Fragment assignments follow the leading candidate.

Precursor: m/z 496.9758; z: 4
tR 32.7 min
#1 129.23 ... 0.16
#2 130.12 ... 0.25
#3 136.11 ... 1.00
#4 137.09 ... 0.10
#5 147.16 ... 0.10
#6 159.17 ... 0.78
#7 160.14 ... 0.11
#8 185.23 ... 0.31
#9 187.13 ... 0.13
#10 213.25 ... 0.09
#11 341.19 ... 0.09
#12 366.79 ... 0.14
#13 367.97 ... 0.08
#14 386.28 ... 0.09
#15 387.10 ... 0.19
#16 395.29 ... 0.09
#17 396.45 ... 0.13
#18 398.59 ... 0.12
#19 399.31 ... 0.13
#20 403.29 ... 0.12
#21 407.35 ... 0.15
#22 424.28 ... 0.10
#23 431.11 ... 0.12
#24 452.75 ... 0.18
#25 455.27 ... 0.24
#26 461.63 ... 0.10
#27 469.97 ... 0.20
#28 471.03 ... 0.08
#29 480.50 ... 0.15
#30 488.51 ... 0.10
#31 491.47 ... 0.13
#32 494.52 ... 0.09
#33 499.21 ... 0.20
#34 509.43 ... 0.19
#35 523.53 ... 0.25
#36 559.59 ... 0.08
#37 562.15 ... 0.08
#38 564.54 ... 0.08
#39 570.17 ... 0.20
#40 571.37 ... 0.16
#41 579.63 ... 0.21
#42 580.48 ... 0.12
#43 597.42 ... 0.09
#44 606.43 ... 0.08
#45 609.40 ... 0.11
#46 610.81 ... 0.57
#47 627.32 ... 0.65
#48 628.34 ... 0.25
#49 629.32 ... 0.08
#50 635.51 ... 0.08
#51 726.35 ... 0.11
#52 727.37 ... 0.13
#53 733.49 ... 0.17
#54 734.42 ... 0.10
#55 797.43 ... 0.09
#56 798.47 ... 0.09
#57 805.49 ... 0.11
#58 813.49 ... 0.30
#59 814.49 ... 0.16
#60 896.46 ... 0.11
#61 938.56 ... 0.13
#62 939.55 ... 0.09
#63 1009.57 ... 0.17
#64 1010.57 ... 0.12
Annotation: y1 (147.16); y3 (341.19); y5 (455.27); y6 (570.17); y7 (627.32); y8 (813.49); y8++ (407.35); b2 (213.25); b8 (938.56); b8++ (469.97); b9 (1009.57); y1-NH3 (130.12); y2-NH3 (187.13); b7-H2O (805.49); a2 (185.23); immonium Y (136.11); immonium W (159.17); y7 M+1 (628.34); y8 M+1 (814.49); b8 M+1 (939.55); b9 M+1 (1010.57)
Candidate: LVEHTENDAYWGDGGHGK
Match confidence: high, 99%
Modified residues: none; Monoisotopic mass: 1983.8711 Da; Precursor error: +1.5 ppm; Observed mass: 1983.874 Da; Order taken from the database: L1-V2, E3-D8, H16-G17

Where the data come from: The digesting enzyme was trypsin. Fragmentation: HCD; instrument: Orbitrap Fusion. Fragment tolerance: 0.5 m/z.